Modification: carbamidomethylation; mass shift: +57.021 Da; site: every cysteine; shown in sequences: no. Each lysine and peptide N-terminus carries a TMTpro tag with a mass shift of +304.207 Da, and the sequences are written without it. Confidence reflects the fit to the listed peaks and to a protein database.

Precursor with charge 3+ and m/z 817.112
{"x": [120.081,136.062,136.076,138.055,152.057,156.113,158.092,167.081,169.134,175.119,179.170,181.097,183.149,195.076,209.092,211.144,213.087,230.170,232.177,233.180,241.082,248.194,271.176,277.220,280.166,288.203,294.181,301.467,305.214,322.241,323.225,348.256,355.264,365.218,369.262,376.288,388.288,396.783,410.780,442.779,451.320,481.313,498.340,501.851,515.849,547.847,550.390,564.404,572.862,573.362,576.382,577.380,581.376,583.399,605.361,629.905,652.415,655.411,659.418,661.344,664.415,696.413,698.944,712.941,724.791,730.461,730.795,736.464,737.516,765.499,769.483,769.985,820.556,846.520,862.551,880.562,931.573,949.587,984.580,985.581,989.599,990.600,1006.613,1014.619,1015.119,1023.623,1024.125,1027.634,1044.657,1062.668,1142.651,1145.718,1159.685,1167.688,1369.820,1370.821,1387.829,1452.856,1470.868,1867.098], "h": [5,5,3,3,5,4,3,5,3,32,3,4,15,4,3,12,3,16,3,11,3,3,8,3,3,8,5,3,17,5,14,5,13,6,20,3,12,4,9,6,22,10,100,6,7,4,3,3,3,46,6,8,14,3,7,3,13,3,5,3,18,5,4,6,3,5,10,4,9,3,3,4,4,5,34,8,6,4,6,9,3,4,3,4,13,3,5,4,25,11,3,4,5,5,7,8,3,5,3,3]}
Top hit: KM[Oxidation]PLDLS[Phospho]PLAT[Phospho]PIIR [99%]
Mods: oxidation on M2, phosphorylation on S7 and phosphorylation on T11
Chemical formula: C92[13C]14H185N21[15N]4O33P2S
Theoretical neutral mass: 2448.3114 Da
Explained intensity: 36%
Precursor neutral mass: 2448.314 Da
Order not fixed by the main ion series: P3-L4, L6-T11, P12-I13
Peak labels:
ion	m/z
y1	175.119
y2	288.203
y4	498.340
b1	737.516
b1^2+	369.262
b2^2+	442.779
b4^2+	547.847
b5^2+	605.361
y1-17	158.092
y2-17	271.176
y4-17	481.313
y5-98	581.376
y5-18	661.344
y6-98	652.415
y7-98	765.499
y8-98	862.551
b2-64	820.556
b5-64	1145.718
b7-98^2+	696.413
tag ion	305.214

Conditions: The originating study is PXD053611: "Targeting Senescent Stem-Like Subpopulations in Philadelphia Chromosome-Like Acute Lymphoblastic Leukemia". The sample was taken from Mus musculus. The study looks for mechanisms of therapeutic escape in CRLF2-rearranged Ph-like acute lymphoblastic leukemia patient-derived xenografts treated in vivo with the JAK inhibitor ruxolitinib. Leukemia cells harvested at five treatment timepoints from two xenograft models were combined in one TMT16 phosphoproteomics pool. The pool was fractionated, and each run is one fraction. Conditions of this sample: run type: fraction series; material: leukemia cells from xenograft; health: CRLF2-rearranged Ph-like B-cell acute lymphoblastic leukemia; treatment: ruxolitinib in vivo; extract: TiO2 phosphopeptide enrichment; mixed channels: ruxolitinib 0, 3, 7, 28, 56 days in two xenograft models; fraction: 15. Enzymatic digestion was performed using trypsin. The spectra come from Q Exactive HF, and fragmentation was by HCD.